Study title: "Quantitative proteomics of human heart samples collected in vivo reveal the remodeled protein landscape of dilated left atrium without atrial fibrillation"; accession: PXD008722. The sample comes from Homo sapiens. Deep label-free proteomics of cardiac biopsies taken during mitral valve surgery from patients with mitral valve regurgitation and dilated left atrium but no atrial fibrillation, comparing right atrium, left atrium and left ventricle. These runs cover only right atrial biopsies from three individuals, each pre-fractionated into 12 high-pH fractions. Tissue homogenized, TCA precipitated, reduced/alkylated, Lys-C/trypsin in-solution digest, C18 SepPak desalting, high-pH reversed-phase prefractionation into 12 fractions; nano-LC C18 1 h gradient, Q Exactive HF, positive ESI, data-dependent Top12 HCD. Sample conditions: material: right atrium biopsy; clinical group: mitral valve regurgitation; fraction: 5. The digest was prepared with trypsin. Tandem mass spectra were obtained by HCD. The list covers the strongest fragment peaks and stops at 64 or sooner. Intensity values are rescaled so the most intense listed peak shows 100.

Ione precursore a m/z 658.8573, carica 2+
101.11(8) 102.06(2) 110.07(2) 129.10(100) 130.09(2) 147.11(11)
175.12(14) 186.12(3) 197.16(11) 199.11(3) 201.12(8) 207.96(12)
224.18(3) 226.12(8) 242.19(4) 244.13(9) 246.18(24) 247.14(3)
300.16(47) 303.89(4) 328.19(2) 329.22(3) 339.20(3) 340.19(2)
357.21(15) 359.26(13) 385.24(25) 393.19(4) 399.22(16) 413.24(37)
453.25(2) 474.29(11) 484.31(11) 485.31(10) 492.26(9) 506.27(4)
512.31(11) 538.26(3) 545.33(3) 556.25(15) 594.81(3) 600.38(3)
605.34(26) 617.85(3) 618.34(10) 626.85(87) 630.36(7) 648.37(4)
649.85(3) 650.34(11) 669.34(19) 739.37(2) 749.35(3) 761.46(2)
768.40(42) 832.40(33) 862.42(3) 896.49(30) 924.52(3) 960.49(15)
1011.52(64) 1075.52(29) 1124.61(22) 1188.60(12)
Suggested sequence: KIDKYLYAM(ox)R
ID confidence: near certain
Modifications: oxidation on M9
Molecular formula: C60H97N15O16S
Monoisotopic mass: 1315.6958 Da
Precursor mass error: +3.2 ppm
Bond coverage: 8 of 9
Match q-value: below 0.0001
Protein match: Hexokinase-1 (HK1, P19367)
Protein positions: 21-30
Taxon: Homo sapiens
Observed mass: 1315.700 Da
Order taken from the database: A8-M9
Ion assignments: a1 = 101.11, y1 = 175.12, b2-H2O = 224.18, b2 = 242.19, a3 = 329.22, b3-H2O = 339.20, b3-NH3 = 340.19, b3 = 357.21, y3 = 393.19, b4 = 485.31, y4-CH4SO = 492.26, y8-CH4SO^2+ = 506.27, y8^2+ = 538.26, y4 = 556.25, y9^2+ = 594.81, y5-CH4SO = 605.34, p-CH4SO^2+ = 626.85, b5-H2O = 630.36, b5 = 648.37, p-H2O^2+ = 649.85, p-NH3^2+ = 650.34, y5 = 669.34, b6 = 761.46, y6-CH4SO = 768.40, y6 = 832.40, y7-CH4SO = 896.49, b7 = 924.52, y7 = 960.49, y8-CH4SO = 1011.52, y8 = 1075.52, y9-CH4SO = 1124.61, y9 = 1188.60